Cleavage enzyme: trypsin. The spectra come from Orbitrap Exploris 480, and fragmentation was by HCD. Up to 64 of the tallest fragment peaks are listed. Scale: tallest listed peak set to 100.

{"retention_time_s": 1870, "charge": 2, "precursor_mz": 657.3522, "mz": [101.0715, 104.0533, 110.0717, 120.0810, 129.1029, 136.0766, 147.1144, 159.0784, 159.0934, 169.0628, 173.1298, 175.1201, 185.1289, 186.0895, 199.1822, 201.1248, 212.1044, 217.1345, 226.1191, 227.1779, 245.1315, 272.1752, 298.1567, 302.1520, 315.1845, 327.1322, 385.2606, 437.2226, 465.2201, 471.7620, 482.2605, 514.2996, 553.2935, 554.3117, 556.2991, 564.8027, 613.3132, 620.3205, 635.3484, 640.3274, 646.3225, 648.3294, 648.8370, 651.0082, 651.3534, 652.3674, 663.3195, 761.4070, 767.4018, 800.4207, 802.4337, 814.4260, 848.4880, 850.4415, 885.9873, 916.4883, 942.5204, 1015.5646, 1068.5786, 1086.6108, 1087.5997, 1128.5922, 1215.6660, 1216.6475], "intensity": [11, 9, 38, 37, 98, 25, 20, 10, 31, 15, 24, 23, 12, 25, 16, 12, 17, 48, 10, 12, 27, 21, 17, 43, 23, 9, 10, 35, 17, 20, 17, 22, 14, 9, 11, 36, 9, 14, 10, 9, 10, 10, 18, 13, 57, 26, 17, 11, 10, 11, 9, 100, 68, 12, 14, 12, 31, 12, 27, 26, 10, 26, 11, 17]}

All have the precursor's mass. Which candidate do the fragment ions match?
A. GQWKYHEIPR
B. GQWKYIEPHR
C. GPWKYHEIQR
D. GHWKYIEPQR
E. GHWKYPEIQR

Result: A, GQWKYHEIPR.

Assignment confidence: very likely
Peak labels: y6+ at 814.4260, y5+ at 651.3534, Imm-H at 110.0717, y8++ at 564.8027, y7+ at 942.5204, Imm-W at 159.0934, y8+ at 1128.5922, Imm-Y at 136.0766, b2+ at 186.0895, y1+ at 175.1201, int. WK at 315.1845, y4+ at 514.2996, y2+ at 272.1752, y7++ at 471.7620, precursor-NH3++ at 648.8370, b5+ at 663.3195, b7++ at 465.2201, b4-H2O+ at 482.2605, b2-NH3+ at 169.0628, y9-NH3++ at 620.3205, y8-NH3++ at 556.2991, Imm-Q at 101.0715, precursor-H2O++ at 648.3294, y3+ at 385.2606